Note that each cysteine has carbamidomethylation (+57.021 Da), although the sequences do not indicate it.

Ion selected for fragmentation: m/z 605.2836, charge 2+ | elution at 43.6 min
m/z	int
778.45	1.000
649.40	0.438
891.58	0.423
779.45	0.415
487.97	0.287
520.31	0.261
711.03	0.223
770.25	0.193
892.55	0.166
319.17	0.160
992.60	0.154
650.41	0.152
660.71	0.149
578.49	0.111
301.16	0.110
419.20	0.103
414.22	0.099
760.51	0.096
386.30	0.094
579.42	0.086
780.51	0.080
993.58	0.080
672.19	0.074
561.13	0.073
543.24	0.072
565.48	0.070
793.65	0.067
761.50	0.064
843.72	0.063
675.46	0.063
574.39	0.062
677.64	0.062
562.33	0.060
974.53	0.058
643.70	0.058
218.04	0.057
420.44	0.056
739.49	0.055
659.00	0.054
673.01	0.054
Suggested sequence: CGTIEETMLR
Assignment confidence: 0.99
Modified residues: only the fixed ones
Molecular formula: C48H84N14O18S2
Monoisotopic mass: 1208.5529 Da
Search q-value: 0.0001
Source protein: 1-phosphatidylinositol 4,5-bisphosphate phosphodiesterase zeta-1 (PLCZ1, Q2VRL0)
Position in protein: 304-313
Precursor neutral mass: 1208.553 Da
Fragment annotation: 419.20 y3, 520.31 y4, 649.40 y5, 778.45 y6, 891.58 y7, 992.60 y8, 218.04 b2, 319.17 b3, 760.51 y6-H2O, 974.53 y8-H2O, 487.97 y8-H2O++, 301.16 b3-H2O, 414.22 b4-H2O, 543.24 b5-H2O, 672.19 b6-H2O, 650.41 y5 iso1, 779.45 y6 iso1, 892.55 y7 iso1, 993.58 y8 iso1

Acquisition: Sampled organism(s): Gallus gallus. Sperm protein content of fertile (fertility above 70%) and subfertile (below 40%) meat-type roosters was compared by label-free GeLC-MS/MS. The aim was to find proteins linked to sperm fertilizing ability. Experimental condition: material: spermatozoa. The peptides come from proteins digested with trypsin. Source instrument: LTQ Orbitrap Velos. Expect fragment mass errors of up to 0.5 m/z.